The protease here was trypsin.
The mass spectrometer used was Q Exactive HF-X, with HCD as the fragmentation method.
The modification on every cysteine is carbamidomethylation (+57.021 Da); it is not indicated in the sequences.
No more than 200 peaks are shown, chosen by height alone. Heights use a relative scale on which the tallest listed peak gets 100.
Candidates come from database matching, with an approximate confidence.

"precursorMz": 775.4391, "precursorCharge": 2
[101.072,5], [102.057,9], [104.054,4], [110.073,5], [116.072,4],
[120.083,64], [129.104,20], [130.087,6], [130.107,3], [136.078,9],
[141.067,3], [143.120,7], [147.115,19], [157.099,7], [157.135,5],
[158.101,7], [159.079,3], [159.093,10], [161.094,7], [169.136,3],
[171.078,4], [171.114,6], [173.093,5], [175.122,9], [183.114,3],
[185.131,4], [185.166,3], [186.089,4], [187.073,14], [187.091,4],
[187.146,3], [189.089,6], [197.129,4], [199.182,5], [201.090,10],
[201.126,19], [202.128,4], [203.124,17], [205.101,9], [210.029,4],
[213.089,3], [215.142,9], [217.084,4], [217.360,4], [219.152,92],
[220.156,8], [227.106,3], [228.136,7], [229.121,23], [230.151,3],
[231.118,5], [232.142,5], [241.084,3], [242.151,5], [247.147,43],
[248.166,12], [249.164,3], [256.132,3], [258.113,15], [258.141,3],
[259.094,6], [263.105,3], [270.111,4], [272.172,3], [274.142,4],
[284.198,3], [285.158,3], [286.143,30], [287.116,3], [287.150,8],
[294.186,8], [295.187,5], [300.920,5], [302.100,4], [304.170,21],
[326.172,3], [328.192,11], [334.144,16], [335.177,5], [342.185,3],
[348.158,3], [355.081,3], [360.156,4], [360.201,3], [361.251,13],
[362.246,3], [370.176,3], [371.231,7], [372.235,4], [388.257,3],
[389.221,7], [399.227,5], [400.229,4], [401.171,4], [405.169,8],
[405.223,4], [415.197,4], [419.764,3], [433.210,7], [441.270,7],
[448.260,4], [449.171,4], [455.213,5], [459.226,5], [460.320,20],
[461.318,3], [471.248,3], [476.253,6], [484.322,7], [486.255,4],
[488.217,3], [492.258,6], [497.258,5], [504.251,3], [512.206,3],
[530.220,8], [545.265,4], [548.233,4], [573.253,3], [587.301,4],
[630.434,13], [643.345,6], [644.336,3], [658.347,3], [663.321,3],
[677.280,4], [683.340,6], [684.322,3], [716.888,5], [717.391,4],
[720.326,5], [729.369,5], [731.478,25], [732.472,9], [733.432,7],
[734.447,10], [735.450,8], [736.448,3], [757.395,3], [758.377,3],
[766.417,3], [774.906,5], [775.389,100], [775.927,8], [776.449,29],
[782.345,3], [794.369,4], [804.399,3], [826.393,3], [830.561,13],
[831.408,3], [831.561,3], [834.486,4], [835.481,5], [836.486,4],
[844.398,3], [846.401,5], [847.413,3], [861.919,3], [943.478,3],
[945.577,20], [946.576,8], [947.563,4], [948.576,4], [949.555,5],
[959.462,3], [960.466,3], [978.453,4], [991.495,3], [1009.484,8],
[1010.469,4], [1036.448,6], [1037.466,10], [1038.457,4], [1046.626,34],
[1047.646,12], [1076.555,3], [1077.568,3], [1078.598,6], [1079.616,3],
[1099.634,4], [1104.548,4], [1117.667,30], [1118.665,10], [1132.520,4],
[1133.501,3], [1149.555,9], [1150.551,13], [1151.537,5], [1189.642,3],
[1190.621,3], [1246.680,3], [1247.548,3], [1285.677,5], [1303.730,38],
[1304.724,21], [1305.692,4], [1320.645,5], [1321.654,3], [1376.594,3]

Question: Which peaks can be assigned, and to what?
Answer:
m/z 147.115: y1
m/z 248.166: y2
m/z 361.251: y3
m/z 460.320: y4
m/z 630.434: y6
m/z 731.478: y7
m/z 945.577: y9
m/z 1046.626: y10
m/z 1117.667: y11
m/z 1303.730: y13
m/z 247.147: b2
m/z 304.170: b3
m/z 433.210: b4
m/z 504.251: b5
m/z 720.326: b7
m/z 129.104: y1-H2O
m/z 130.087: y1-NH3
m/z 230.151: y2-H2O
m/z 959.462: b10-H2O
m/z 219.152: a2
m/z 141.067: int. TG-H2O
m/z 143.120: int. GI-CO
m/z 159.079: int. TG
m/z 171.114: int. GI
m/z 173.093: int. AT
m/z 183.114: int. VT-H2O
m/z 187.073: int. GE
m/z 187.146: int. LT-CO
m/z 189.089: int. TD-CO
m/z 201.090: int. EA
m/z 201.126: int. VT
m/z 205.101: int. FG
m/z 215.142: int. LT
m/z 217.084: int. TD
m/z 258.113: int. GEA
m/z 334.144: int. FGE
m/z 102.057: immonium E
m/z 120.083: immonium F
m/z 130.107: y1-H2O isotope
m/z 202.128: int. VT isotope
m/z 220.156: a2 isotope
m/z 946.576: y9 isotope
m/z 1118.665: y11 isotope
m/z 1304.724: y13 isotope

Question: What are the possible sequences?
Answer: VFGEATDVTGIVLTK
Probability: 99%

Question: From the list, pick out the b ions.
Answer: b2, b3, b4, b5 and b7.

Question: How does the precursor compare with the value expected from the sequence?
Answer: The calculated m/z equals 775.4272; accordingly, the error equals +15.3 ppm.